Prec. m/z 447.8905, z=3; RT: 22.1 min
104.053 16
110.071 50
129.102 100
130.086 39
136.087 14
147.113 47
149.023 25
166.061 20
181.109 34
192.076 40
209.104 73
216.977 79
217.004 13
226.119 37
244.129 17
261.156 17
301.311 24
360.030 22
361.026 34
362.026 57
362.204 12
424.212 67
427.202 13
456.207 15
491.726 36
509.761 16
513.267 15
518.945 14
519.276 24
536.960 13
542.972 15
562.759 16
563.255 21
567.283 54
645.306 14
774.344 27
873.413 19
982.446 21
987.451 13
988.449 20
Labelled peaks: 147.113 y(1) +K, 261.156 y(2) +N, 567.283 y(9)²⁺, 424.212 y(10)³⁺ +H, 209.104 b(2) +AH, 427.202 b(7)²⁺, 982.446 b(8) +E, 491.726 b(8)²⁺, 129.102 y(1)-H2O, 130.086 y(1)-NH3, 244.129 y(2)-NH3, 181.109 a(2), 104.053 immonium M, 110.071 immonium H
Putative peptide: AHMDRLEEVNK
How sure: confident, 99%
Alternative assignments: nothing close
Modifications: none
Theoretical neutral mass: 1340.6507 Da
Error: -0.8 ppm
Matched intensity: 48%
Bond coverage: 6 of 10
Neutral mass: 1340.650 Da
Residues whose order the peaks leave open: M3-E7

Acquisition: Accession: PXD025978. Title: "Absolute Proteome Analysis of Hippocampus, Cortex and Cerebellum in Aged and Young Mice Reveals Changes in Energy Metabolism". This one is from Mus musculus. Sample details: strain: C57BL/10J; extract: SDS lysate, MED FASP LysC and trypsin digest. The protease used was trypsin. Instrument: Q Exactive HF (fragmentation by HCD).